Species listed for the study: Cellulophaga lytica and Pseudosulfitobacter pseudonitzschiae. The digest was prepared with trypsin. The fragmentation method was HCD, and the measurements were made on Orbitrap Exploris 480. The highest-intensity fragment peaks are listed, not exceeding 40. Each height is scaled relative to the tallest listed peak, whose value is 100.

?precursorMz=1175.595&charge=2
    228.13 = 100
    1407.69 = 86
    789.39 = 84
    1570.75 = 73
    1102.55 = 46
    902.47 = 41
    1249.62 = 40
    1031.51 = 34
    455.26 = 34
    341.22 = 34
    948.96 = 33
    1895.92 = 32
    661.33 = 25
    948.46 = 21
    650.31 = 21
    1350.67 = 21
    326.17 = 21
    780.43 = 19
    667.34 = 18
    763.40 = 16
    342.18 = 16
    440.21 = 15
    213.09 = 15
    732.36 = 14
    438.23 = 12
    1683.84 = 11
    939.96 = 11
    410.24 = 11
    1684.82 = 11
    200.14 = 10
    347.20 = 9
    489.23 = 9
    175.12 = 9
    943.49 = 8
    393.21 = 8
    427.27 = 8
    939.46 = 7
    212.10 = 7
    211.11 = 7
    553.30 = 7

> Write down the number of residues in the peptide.
22 residues in total.

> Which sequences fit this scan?
* INLNPDIYGTFAEIGAGQETAR [0.99]

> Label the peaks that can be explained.
y1 at 175.12 | a2 at 200.14 | b2-NH3 at 211.11 | int(NP) at 212.10 | int(PD) at 213.09 | b2 at 228.13 | int(PDI) at 326.17 | b3 at 341.22 | int(NLN) at 342.18 | y3 at 347.20 | a4 at 427.27 | b4-NH3 at 438.23 | int(LNPD) at 440.21 | b4 at 455.26 | int(PDIY) at 489.23 | b6-NH3 at 650.31 | y6 at 661.33 | b6 at 667.34 | y7 at 732.36 | b7-NH3 at 763.40 | b7 at 780.43 | y8 at 789.39 | y9 at 902.47 | y18-H2O²⁺ at 939.46 | y18-H2O²⁺ 13C at 939.96 | b8 at 943.49 | y18²⁺ at 948.46 | y18²⁺ 13C at 948.96 | y10 at 1031.51 | y11 at 1102.55 | y12 at 1249.62 | y13 at 1350.67 | y14 at 1407.69 | y15 at 1570.75 | y16 at 1683.84 | y18 at 1895.92

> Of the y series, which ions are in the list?
y1, y3, y6, y7, y8, y9, y10, y11, y12, y13, y14, y15, y16 and y18.

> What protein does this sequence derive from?
Nicotinamide mononucleotide adenylyltransferase (Celly_2735, F0RAI9, Cellulophaga lytica), residues 24 to 45.

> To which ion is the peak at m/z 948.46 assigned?
m/z: 948.46 | Ion: y18²⁺ | Description: the last 18 residues (PDIYGTFAEIGAGQETAR), charge 2+